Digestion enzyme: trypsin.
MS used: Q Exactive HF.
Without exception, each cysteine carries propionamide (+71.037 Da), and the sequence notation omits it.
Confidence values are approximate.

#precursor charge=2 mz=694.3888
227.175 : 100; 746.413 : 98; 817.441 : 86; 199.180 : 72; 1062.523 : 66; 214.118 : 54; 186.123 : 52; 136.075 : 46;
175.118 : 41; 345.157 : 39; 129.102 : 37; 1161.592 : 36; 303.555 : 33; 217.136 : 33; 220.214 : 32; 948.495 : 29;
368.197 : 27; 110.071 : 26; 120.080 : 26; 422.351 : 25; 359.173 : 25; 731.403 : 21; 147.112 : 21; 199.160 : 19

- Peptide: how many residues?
  Length: 13 residues.

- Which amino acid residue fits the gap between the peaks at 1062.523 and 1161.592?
  The gap equals 99.069 and corresponds to valine (V), which has a residue mass of 99.068.

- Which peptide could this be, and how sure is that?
  ILVNMASGQVSIR
Est. probability: 99%

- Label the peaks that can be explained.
    175.12 y1
  746.41 y7
  817.44 y8
  948.50 y9
  1062.52 y10
  1161.59 y11
  227.18 b2
  199.18 a2
  186.12 internal VN-CO
  214.12 internal VN
  345.16 internal VNM

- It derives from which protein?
  3-oxoacyl-[acyl-carrier-protein] synthase, mitochondrial (OXSM, Q0VCA7), residues 184 to 196.

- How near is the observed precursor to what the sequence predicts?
  Computed m/z 694.3899, giving -1.6 ppm error.